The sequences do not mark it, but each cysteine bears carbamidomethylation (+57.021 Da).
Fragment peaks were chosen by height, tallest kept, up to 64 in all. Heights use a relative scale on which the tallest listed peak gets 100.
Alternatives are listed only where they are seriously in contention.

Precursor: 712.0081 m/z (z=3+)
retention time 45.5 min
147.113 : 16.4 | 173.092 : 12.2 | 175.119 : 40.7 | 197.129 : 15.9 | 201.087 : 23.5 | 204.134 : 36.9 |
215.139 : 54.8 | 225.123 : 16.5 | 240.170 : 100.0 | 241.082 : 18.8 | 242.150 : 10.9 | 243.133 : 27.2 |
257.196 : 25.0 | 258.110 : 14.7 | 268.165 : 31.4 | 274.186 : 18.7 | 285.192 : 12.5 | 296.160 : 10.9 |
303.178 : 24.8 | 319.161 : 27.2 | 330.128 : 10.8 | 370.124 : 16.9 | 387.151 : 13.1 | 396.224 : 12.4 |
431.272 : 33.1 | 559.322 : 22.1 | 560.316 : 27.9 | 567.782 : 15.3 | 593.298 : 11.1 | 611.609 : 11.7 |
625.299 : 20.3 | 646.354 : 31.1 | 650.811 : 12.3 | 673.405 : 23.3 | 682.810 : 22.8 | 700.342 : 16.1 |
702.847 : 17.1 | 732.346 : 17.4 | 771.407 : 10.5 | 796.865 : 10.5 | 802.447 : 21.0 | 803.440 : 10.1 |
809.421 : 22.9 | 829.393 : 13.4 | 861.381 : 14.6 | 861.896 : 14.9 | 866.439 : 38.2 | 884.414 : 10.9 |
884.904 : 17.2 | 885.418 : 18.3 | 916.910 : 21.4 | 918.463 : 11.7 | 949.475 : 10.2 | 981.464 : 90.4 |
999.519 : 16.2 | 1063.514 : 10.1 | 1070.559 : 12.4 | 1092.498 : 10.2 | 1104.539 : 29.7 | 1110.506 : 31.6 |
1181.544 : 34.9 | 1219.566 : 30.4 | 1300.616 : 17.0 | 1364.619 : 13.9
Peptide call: K(+43.01)LQEEVDDANM(+15.99)ELEKQR
Confidence: 85%
Lower-ranked matches: (+43.01)-KLQEEVDDANM(+15.99)ELEKQR, 5%
The peaks do not settle the modification site.
Modifications: carbamylation on K1 and oxidation on M11; Chemical formula: C86H144N26O35S; Calculated mass: 2133.0008 Da; Error: +0.8 ppm; From protein: Myosin motor domain-containing protein (DPMN_026642, A0A9D4RDQ0); Precursor neutral mass: 2133.002 Da
Matched peaks for the leading candidate: 175.119 = y(1); 257.196 = a(2); 268.165 = b(2)-NH3; 285.192 = b(2); 303.178 = y(2); 330.128 = internal-VDD; 387.151 = internal-QEE; 396.224 = b(3)-NH3; 431.272 = y(3); 560.316 = y(4); 567.782 = y(9)²⁺; 593.298 = y(10)-CH4SO²⁺; 625.299 = y(10)²⁺; 650.811 = y(11)-CH4SO²⁺; 673.405 = y(5); 682.810 = y(11)²⁺; 700.342 = y(12)-CH4SO²⁺; 732.346 = y(12)²⁺; 796.865 = y(13)²⁺; 802.447 = y(6); 829.393 = y(14)-CH4SO²⁺; 861.381 = y(14)²⁺; 885.418 = b(7); 916.910 = y(15)-NH3²⁺; 949.475 = y(7); 999.519 = y(8)-CH4SO; 1063.514 = y(8); 1070.559 = y(9)-CH4SO; 1300.616 = y(11)-CH4SO; 1364.619 = y(11)

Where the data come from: Source species: Dreissena polymorpha. Protease used: trypsin. The measurements were made on Q Exactive.